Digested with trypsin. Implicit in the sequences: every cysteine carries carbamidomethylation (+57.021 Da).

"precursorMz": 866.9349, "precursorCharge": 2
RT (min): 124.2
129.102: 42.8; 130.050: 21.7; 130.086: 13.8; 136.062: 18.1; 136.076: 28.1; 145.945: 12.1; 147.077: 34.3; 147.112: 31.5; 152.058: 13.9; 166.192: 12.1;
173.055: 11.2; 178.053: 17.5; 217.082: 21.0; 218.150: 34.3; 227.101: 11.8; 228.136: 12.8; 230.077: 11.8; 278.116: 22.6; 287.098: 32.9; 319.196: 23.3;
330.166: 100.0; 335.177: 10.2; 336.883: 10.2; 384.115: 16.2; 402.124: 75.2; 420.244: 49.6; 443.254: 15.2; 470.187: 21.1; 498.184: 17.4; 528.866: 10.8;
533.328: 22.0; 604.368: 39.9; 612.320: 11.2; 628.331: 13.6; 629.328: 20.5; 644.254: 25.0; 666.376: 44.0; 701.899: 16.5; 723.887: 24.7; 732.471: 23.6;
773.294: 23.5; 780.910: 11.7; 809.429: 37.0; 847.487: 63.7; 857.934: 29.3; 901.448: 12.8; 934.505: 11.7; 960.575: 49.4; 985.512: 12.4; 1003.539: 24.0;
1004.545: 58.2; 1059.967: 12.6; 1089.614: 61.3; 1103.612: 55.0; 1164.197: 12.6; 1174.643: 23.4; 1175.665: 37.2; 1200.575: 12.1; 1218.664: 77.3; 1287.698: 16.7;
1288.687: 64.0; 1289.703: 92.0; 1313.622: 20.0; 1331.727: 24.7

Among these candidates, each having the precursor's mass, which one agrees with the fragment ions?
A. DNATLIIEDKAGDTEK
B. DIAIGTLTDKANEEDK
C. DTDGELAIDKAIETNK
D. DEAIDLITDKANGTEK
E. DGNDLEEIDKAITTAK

Final answer: E, DGNDLEEIDKAITTAK.

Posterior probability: 0.99
Ions assigned:
y11 1218.664
b4 402.124
y8 847.487
y10 1089.614
y4 420.244
y9 960.575
y12++ 666.376
y1-H2O 129.102
y6 604.368
y15++ 809.429
y2 218.150
b3 287.098
y1 147.112
p-H2O++ 857.934
b6 644.254
y12 1331.727
y13++ 723.887
y7 732.471
b7 773.294
y3 319.196
y5 533.328
b12 1313.622
b5-NH3 498.184
b4-H2O 384.115
y1-NH3 130.086
int(ND) 230.077
y14++ 780.910
b2 173.055